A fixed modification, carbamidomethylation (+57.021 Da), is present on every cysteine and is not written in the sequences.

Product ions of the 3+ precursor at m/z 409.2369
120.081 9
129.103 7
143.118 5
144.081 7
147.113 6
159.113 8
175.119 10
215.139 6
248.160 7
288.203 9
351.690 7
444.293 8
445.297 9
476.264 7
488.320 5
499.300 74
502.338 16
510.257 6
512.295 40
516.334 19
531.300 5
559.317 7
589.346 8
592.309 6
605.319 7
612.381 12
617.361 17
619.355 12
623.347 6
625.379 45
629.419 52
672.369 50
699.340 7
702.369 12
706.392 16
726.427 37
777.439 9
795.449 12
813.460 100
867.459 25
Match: IEGLSTLSHLR (firm, 99%)
Elemental formula: C53H92N16O17 | Calculated monoisotopic mass: 1224.6826 Da | Mass error: +5.1 ppm | Intensity explained: 36% | Bonds covered: 6 of 10 | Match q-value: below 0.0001 | Precursor neutral mass: 1224.689 Da | Order not fixed by the main ion series: I1-L4, S8-H9
Marked peaks:
175.119  y1+
215.139  a2+
288.203  y2+
512.295  y4+
625.379  y5+
726.427  y6+
795.449  y7-H2O+
813.460  y7+

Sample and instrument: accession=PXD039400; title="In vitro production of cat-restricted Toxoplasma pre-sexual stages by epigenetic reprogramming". Species in the dataset: Homo sapiens and Toxoplasma gondii RH. Experimental condition: strain: RH AP2XII-1 mAID / AP2XI-2 mAID; material: infected human foreskin fibroblast cells; genotype: AP2XII-1 and AP2XI-2 conditional double knockdown (auxin-inducible degron); treatment: indole-3-acetic acid (AP2 depletion); time: 48 h; medium: DMEM with 10% fetal bovine serum. The digest was prepared with trypsin. The mass spectrometer was Q Exactive HF.